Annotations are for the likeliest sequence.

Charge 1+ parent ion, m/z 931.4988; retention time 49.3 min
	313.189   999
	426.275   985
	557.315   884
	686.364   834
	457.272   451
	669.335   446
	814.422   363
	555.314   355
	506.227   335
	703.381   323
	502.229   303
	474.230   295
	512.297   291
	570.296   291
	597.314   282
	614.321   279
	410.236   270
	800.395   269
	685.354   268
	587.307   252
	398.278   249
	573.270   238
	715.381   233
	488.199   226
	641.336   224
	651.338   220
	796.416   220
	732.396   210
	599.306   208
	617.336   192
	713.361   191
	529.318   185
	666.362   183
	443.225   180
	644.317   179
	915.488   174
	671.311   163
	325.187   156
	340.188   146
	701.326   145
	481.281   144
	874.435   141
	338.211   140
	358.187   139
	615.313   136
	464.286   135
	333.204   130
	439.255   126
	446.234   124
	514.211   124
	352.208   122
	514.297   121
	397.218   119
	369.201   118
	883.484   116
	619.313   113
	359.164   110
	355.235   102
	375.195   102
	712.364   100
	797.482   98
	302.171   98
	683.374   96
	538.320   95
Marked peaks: y3 +EQV (375.195); y4 +M (506.227); y5 +L (619.313); y6 +L (732.396); b3 +AQL (313.189); b4 +L (426.275); b5 +M (557.315); b6 +E (686.364); b7 +Q (814.422); y6-17 (715.381); b6-17 (669.335); b7-18 (796.416); a4 (398.278); a5 (529.318); internal QLL (355.235); internal LMEQ (502.229)
Proposed peptide: AQLLMEQV
Estimated probability: 99%
Chemical formula: C40H70N10O13S | Calculated monoisotopic mass: 930.4845 Da | Bond coverage: 6 of 7 | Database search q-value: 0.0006 | From protein: Neurobeachin-like protein 2 (NBEAL2, Q6ZNJ1) | Location: 1000-1007 | Species: Homo sapiens

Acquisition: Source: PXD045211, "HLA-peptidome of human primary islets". The sample was sourced from Homo sapiens. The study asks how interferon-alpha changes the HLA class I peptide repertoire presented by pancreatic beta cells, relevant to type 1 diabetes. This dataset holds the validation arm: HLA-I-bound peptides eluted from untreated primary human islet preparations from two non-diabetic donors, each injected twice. Recorded for this sample: material: pancreatic islets; clinical group: non-diabetic donor; treatment: none (untreated); extract: HLA class I-bound peptides (W6/32 immunoprecipitation). Note that the peptides were measured with no protease digestion. Source instrument: timsTOF SCP.